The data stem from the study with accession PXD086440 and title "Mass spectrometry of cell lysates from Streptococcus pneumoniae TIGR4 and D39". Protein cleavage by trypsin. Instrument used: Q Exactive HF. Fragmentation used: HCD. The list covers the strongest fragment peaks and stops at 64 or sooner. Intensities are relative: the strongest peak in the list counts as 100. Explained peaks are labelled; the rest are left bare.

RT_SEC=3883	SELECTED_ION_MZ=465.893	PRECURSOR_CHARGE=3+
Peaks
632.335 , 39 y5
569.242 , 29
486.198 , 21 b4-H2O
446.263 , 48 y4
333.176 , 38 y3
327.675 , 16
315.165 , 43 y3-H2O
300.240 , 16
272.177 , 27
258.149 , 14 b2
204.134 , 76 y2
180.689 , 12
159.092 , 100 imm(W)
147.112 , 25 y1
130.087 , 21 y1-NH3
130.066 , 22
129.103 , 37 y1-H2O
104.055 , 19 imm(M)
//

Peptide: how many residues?
11 residues in total.

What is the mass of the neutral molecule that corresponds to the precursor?
The m/z less the proton mass (1.00728), all multiplied by 3, is 1394.657 Da.

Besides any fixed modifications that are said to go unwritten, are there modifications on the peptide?
Yes. Reportable: oxidation on M5.

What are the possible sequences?
EKDMM[Oxidation]LWLEGK
P(correct): 90%
Lower-ranked matches: EKDM[Oxidation]MLWLEGK, probability 10%